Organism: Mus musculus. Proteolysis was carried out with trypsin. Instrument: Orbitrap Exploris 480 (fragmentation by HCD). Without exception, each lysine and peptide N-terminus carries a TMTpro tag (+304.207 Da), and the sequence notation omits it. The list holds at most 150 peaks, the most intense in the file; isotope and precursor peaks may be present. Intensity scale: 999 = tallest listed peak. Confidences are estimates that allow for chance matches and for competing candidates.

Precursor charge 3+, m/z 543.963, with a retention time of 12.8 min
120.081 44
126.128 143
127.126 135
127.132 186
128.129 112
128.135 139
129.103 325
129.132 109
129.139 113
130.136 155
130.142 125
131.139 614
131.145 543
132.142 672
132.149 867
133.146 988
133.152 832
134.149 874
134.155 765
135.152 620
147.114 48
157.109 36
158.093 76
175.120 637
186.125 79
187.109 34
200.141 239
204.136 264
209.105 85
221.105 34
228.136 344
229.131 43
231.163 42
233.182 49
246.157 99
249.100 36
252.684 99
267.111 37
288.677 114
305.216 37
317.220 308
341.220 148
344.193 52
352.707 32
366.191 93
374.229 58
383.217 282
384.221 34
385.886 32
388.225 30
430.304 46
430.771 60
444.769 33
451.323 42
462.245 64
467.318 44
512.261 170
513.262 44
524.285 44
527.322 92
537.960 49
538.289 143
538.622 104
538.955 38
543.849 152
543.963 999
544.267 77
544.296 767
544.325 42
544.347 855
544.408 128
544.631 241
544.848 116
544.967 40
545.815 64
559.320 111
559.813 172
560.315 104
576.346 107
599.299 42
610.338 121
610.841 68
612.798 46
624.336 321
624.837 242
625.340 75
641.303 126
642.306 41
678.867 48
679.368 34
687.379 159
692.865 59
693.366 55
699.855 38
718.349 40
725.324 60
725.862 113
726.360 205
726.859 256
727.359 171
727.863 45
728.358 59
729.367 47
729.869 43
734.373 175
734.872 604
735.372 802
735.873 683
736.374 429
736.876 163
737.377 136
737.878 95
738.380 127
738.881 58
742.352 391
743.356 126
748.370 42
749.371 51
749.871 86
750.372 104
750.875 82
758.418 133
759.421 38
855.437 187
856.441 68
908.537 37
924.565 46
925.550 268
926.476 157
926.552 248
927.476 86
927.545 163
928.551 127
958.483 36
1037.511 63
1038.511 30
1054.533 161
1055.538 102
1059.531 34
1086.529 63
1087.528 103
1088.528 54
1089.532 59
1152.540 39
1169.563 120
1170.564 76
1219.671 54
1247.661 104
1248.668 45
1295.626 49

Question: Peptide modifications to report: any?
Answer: None to report.

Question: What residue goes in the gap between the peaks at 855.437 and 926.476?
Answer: The residue mass of alanine (A) is 71.037, which matches the gap of 71.039.

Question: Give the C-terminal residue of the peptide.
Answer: Arginine (R).

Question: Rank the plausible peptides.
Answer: RDQALTEEHAR
Posterior probability: 0.99

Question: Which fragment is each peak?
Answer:
y1: 175.120
y2: 246.157
y3: 383.217
y4: 512.261
y5: 641.303
y6: 742.352
y7: 855.437
y8: 926.476
y9: 1054.533
y10: 1169.563
b1++: 231.163
b2: 576.346
b2++: 288.677
b3++: 352.707
b4++: 388.225
b5++: 444.769
b7++: 559.813
b8: 1247.661
b8++: 624.336
b9++: 692.865
y1-H2O: 157.109
y1-NH3: 158.093
y2-NH3: 229.131
y3-NH3: 366.191
y6-NH3: 725.324
y9-NH3: 1037.511
y10-NH3: 1152.540
b2-NH3: 559.320
b3-NH3: 687.379
b3-NH3++: 344.193
b4-NH3: 758.418
a8: 1219.671
prec-H2O+++: 537.960
prec-NH3+++: 538.289
prec+++: 543.963
HA internal: 209.105
EH-H2O internal: 249.100
EH internal: 267.111
intact tag: 305.216
reporter: 126.128
reporter: 127.126
reporter: 127.132
reporter: 128.129
reporter: 128.135
reporter: 129.132
reporter: 129.139
reporter: 130.136
reporter: 130.142
reporter: 131.139
reporter: 131.145
reporter: 132.142
reporter: 132.149
reporter: 133.146
reporter: 133.152
reporter: 134.149
reporter: 134.155
reporter: 135.152
y3 iso1: 384.221
y4 iso1: 513.262
prec-NH3+++ iso1: 538.622
prec-NH3+++ iso2: 538.955
prec+++ iso1: 544.296
b7++ iso1: 560.315
b8++ iso1: 624.837
b8++ iso2: 625.340
y5 iso1: 642.306
b9++ iso1: 693.366
y6 iso1: 743.356
b4-NH3 iso1: 759.421
y7 iso1: 856.441
y8 iso1: 927.476
y9-NH3 iso1: 1038.511
y9 iso1: 1055.538
y10 iso1: 1170.564
b8 iso1: 1248.668

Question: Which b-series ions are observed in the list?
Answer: b1, b2, b3, b4, b5, b7, b8 and b9.

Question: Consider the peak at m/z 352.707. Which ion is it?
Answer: The ion observed at m/z 352.707 is b3++. It represents the first 3 residues (RDQ), charge 2+.

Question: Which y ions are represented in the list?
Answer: y1, y2, y3, y4, y5, y6, y7, y8, y9 and y10.

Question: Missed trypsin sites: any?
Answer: The missed-cleavage count is 1, with no cut after R1.